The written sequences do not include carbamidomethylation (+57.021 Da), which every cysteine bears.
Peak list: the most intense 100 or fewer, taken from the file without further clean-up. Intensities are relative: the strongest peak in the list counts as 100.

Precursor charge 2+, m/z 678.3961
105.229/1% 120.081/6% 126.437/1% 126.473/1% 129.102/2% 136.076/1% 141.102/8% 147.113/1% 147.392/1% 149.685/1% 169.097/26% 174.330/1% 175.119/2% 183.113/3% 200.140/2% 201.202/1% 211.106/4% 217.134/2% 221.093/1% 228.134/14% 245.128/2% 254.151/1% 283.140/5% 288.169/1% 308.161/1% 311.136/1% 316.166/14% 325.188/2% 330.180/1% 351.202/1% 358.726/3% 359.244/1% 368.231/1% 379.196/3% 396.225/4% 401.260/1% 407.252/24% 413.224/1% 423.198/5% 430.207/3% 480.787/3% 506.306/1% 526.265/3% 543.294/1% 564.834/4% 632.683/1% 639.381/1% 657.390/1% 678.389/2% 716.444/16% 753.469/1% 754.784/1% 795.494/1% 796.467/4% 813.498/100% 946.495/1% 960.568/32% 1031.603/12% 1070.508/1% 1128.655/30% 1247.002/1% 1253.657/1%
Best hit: INPAFPPLFLAR (0.99)
Mods: none; Error: +1.1 ppm; Intensity explained: 92%; Cleavages seen: 8 of 11; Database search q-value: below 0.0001; From protein: Tetratricopeptide repeat protein 1 (SMACR_08103, A0A8S8ZQF8); Taxon: Sordaria macrospora; Neutral mass: 1354.778 Da; Stretches of unproven order: I1-N2, P7-L8, L10-A11
What each peak is: 120.081 [immonium F], 141.102 [internal PA-CO], 169.097 [internal PA], 175.119 [y1], 200.140 [a2], 211.106 [b2-NH3], 217.134 [internal FP-CO], 228.134 [b2], 245.128 [internal FP], 283.140 [internal NPA], 308.161 [b3-NH3], 316.166 [internal PAF], 325.188 [b3], 358.726 [y6++], 359.244 [y3], 368.231 [a4], 379.196 [b4-NH3], 396.225 [b4], 407.252 [y7++], 430.207 [internal NPAF], 480.787 [y8++], 506.306 [y4], 526.265 [b5-NH3], 543.294 [b5], 564.834 [y10++], 716.444 [y6], 796.467 [y7-NH3], 813.498 [y7], 960.568 [y8], 1031.603 [y9], 1128.655 [y10]

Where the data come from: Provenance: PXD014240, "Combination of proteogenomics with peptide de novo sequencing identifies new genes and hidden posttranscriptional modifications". Species: Sordaria macrospora. Sample details: strain: R19027 (wild type); genotype: wild type; genome: PRJNA391581; material: mycelium; time: 7 days; medium: BMM liquid medium; method: trypsin digestion, pH 8. Protease: trypsin.